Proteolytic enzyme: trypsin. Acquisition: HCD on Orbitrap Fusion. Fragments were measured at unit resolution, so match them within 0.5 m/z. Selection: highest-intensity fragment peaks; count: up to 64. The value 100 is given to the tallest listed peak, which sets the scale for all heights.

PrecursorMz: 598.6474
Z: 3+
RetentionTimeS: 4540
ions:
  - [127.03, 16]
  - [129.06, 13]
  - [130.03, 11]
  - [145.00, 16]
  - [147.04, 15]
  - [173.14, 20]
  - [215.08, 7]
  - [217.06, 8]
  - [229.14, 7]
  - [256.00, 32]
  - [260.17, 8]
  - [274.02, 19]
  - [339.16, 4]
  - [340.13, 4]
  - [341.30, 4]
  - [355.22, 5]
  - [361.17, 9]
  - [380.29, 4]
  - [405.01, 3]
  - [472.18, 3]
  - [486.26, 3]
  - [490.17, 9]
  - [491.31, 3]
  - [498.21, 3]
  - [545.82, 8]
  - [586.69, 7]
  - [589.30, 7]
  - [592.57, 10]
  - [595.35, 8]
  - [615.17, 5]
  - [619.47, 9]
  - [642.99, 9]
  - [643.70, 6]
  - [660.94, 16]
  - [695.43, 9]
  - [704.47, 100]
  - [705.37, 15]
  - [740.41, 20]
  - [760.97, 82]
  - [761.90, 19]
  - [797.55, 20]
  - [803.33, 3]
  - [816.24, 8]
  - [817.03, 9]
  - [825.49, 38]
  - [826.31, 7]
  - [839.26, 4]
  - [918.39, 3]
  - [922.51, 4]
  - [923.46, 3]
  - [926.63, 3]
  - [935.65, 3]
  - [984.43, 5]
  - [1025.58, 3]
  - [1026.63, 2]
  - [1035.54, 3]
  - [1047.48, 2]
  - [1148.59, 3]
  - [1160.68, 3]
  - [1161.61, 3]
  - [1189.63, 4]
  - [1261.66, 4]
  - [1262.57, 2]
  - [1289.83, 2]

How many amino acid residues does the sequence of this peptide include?
16 residues in total.

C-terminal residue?
That is lysine (K).

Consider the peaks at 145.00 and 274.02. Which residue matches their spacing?
The residue mass of glutamate (E) is 129.04, which matches the gap of 129.02.

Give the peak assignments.
147.04 y(1), 260.17 y(2), 361.17 y(3), 490.17 y(4), 589.30 y(5), 922.51 y(8), 1035.54 y(9), 660.94 y(11)(2+), 704.47 y(12)(2+), 760.97 y(13)(2+), 825.49 y(14)(2+), 145.00 b(2), 274.02 b(3), 380.29 b(7)(2+), 129.06 y(1)-H2O, 472.18 y(4)-H2O, 695.43 y(12)-H2O(2+), 127.03 b(2)-H2O, 256.00 b(3)-H2O, 984.43 b(9)-NH3, 592.57 p-H2O(3+), 491.31 y(4)+i

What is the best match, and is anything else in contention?
GSELSERIEGFVETLK
P(correct): 99%